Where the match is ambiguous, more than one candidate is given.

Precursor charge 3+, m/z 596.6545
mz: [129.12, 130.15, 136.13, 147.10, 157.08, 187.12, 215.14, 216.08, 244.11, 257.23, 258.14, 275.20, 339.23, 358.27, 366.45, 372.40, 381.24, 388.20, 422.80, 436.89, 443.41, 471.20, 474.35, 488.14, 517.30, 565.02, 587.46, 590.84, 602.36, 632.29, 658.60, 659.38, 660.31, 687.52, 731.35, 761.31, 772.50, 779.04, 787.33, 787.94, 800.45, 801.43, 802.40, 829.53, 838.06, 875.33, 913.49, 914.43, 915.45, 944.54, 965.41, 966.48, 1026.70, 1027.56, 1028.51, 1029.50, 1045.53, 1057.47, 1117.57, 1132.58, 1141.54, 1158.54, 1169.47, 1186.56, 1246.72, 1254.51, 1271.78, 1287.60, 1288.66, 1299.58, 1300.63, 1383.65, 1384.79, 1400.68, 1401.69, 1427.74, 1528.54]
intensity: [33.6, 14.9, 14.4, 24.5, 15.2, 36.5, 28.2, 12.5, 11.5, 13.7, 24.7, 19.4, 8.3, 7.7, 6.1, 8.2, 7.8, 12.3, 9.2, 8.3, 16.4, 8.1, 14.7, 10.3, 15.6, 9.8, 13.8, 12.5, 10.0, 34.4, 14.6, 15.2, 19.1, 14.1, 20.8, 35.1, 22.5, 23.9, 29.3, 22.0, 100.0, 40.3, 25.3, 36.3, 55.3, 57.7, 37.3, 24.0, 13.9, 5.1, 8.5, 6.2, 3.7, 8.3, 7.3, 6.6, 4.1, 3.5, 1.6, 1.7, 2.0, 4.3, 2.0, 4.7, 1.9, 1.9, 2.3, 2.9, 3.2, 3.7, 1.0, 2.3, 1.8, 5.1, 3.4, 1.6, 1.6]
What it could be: none found

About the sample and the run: Digest: trypsin. These are HCD spectra acquired on Orbitrap Fusion. MS2 resolution: low (0.5 m/z tolerance).